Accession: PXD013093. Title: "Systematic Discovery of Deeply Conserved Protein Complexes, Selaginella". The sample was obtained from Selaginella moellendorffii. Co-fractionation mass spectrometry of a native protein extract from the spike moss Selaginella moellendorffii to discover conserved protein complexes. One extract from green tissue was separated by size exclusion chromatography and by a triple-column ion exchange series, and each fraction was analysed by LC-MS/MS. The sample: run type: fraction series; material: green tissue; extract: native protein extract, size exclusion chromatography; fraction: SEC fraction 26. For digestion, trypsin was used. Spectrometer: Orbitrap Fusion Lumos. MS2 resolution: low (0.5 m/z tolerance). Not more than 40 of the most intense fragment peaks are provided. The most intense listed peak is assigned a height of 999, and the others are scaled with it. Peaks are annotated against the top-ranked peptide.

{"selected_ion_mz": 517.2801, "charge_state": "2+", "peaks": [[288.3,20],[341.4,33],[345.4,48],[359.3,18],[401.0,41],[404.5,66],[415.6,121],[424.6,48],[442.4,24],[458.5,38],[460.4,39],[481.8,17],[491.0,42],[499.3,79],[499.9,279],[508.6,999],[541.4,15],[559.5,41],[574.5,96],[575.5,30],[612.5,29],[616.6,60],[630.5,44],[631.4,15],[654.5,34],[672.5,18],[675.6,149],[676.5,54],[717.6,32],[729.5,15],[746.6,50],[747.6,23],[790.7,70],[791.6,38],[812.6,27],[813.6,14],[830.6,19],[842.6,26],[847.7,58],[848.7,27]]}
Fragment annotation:
mz,ion
404.5,y4
574.5,y6 +GI
675.6,y7 +T
746.6,y8 +A
847.7,y9 +T
288.3,b3 +ADT
359.3,b4 +A
460.4,b5 +T
630.5,b7 +GI
717.6,b8 +S
415.6,y9-H2O++
341.4,b4-H2O
442.4,b5-H2O
499.3,b6-H2O
612.5,b7-H2O
812.6,b9-H2O
508.6,parent-H2O++
575.5,y6 iso1
631.4,b7 iso1
676.5,y7 iso1
747.6,y8 iso1
848.7,y9 iso1
Proposed sequence: ADTATGISIGK
Posterior probability: 99%
Chemical formula: C43H76N12O17
Precursor mass error: +0.5 ppm
Share of listed intensity explained: 70%
Precursor neutral mass: 1032.546 Da
Stretches of unproven order: A1-D2, G6-I7, I9-K11